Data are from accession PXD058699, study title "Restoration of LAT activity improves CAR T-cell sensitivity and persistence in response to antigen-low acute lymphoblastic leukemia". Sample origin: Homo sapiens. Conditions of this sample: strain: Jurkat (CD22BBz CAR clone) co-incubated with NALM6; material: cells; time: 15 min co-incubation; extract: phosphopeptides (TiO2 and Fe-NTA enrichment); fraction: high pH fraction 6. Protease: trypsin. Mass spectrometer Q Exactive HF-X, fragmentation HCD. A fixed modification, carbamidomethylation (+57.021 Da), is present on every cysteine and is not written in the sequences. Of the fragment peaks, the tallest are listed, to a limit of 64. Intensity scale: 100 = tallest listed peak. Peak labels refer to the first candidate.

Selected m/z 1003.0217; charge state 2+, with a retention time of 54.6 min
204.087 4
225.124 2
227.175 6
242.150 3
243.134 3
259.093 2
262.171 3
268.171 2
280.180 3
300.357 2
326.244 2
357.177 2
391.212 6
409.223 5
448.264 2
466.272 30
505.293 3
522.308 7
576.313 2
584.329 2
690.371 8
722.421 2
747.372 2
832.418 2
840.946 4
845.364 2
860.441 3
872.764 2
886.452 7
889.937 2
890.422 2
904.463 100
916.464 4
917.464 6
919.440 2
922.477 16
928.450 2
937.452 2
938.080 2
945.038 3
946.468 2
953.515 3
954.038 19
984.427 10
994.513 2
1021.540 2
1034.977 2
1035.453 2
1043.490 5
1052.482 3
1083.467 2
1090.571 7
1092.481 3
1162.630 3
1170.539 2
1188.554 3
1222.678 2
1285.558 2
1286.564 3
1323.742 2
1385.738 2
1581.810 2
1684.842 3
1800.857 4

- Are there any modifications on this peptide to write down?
  Yes, specifically a SILAC label on K7, phosphorylation on S8 and a SILAC label on K17.

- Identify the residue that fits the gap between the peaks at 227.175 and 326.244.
  Observed 99.069, residue mass 99.068, matched to valine (V).

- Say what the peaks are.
  b2 at 227.175; y2-H2O at 262.171; y2 at 280.180; b3 at 326.244; y3-H2O at 391.212; y3 at 409.223; y4 at 522.308; b5 at 584.329; y6 at 722.421; y15-H3PO4 2+ at 840.946; y15 2+ at 889.937; b16-NH3 2+ at 919.440; y16 2+ at 946.468; p-H3PO4 2+ at 954.038; p-NH3 2+ at 994.513; y9 at 1021.540; y10-H3PO4 at 1090.571; y10-H2O at 1170.539; y10 at 1188.554; y11-H3PO4 at 1222.678; y12-H3PO4 at 1323.742; y14-H3PO4 at 1581.810

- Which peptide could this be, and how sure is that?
  IIVEETK[Label:2H(4)]S[Phospho]NGQTVIEEK[Label:2H(4)], 98%

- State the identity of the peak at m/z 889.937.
  Peak m/z 889.937 -> y15 2+: the last 15 residues (VEETKSNGQTVIEEK), charge 2+.

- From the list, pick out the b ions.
  b2, b3 and b5.

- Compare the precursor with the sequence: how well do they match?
  The m/z calculates to 1003.0207, so the error is +1.0 ppm.